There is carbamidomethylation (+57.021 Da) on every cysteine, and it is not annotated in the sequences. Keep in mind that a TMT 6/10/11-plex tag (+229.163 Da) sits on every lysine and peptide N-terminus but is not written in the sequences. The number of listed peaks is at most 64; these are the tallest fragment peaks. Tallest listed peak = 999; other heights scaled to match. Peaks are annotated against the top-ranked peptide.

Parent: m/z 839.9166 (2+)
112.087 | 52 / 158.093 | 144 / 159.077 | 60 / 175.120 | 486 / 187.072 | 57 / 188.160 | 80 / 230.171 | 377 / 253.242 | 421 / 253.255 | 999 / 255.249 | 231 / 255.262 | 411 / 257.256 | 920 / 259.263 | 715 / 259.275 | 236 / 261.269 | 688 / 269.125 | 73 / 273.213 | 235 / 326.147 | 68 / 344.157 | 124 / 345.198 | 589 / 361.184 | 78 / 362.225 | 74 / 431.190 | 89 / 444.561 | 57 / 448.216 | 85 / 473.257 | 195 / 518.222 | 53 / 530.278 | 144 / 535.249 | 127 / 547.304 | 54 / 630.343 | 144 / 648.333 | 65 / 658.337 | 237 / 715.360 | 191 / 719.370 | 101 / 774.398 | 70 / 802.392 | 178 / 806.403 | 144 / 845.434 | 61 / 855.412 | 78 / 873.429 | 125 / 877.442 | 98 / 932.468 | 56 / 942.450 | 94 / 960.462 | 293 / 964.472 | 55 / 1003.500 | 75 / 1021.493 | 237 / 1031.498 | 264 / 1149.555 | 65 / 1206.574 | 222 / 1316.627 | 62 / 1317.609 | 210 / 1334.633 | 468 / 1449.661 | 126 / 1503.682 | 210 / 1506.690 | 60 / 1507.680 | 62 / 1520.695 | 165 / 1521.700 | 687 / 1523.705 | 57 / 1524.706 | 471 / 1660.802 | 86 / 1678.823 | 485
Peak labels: 175.12 (y1) | 361.18 (y3) | 448.22 (y4) | 535.25 (y5) | 648.33 (y6) | 719.37 (y7) | 806.40 (y8) | 877.44 (y9) | 964.47 (y10) | 1021.49 (y11) | 1149.56 (y12) | 1206.57 (y13) | 1334.63 (y14) | 345.20 (b1) | 473.26 (b2) | 530.28 (b3) | 658.34 (b4) | 715.36 (b5) | 802.39 (b6) | 873.43 (b7) | 960.46 (b8) | 1031.50 (b9) | 158.09 (y1-NH3) | 344.16 (y3-NH3) | 431.19 (y4-NH3) | 518.22 (y5-NH3) | 1316.63 (y14-H2O) | 1317.61 (y14-NH3) | 855.41 (b7-H2O) | 942.45 (b8-H2O) | 630.34 (a4) | 774.40 (a6) | 845.43 (a7) | 932.47 (a8) | 1003.50 (a9) | 1678.82 (parent) | 112.09 (imm R-NH3) | 230.17 (cleaved tag)
Candidate sequences: {"DQGQGSASALSSGER": "99%"}
Mods: only the fixed ones
Chemical formula: C63[13C]4H112N21[15N]O28
Error: +3.9 ppm
Share of listed intensity explained: 48%
Bonds covered: 13 of 14
Organism: Mytilus galloprovincialis
Observed mass: 1677.819 Da

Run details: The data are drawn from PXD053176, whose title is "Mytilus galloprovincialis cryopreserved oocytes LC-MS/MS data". The material is from Mytilus galloprovincialis. Enzyme used for proteolysis: trypsin. Source instrument: LTQ Orbitrap Elite.